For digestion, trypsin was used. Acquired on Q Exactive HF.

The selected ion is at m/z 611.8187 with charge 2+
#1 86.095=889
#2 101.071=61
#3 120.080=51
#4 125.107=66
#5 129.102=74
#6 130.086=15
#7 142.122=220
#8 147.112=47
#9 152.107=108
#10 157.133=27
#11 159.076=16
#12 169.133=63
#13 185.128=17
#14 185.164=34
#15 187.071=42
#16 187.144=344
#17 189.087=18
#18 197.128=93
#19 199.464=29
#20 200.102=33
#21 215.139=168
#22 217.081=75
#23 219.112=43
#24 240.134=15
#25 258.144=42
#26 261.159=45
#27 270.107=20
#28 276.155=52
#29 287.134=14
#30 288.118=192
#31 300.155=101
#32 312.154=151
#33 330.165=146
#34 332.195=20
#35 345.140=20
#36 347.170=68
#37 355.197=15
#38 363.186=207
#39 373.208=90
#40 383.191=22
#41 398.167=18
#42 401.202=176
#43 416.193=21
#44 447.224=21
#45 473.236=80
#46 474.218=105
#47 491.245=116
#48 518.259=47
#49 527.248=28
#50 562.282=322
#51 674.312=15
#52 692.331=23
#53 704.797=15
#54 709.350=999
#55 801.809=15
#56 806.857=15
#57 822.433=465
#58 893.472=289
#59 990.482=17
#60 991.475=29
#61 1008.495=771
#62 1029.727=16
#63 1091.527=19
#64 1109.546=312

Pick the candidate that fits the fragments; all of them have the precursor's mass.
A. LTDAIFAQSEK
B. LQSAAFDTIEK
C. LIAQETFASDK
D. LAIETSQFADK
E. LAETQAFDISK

The answer is A, LTDAIFAQSEK. Matched b and y ions by option: 13 for A, 4 for B, 2 for C, 3 for D and 3 for E.

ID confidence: very high
Ions assigned: y6 = 709.350, immonium L/I = 86.095, y9 = 1008.495, y7 = 822.433, a2 = 187.144, y5 = 562.282, y10 = 1109.546, y8 = 893.472, y3 = 363.186, TDA internal = 288.118, b4 = 401.202, b2 = 215.139, b3-H2O = 312.154, b3 = 330.165, y4 = 491.245, y4-NH3 = 474.218, DAI internal = 300.155, b2-H2O = 197.128, a4 = 373.208, y4-H2O = 473.236, TD internal = 217.081, y1-H2O = 129.102, FAQ internal = 347.170, immonium Q = 101.071, y2 = 276.155, immonium F = 120.080, y1 = 147.112, IF internal = 261.159, FA internal = 219.112, y2-H2O = 258.144, DA internal = 187.071, AQ internal = 200.102, y9-NH3 = 991.475, AI-CO internal = 157.133, b4-H2O = 383.191, DAIF internal = 447.224, AIF internal = 332.195, QSE internal = 345.140, TDA-H2O internal = 270.107, y10-H2O = 1091.527, TD-CO internal = 189.087, y9-H2O = 990.482, AI internal = 185.128, DA-CO internal = 159.076, y1-NH3 = 130.086, AQS internal = 287.134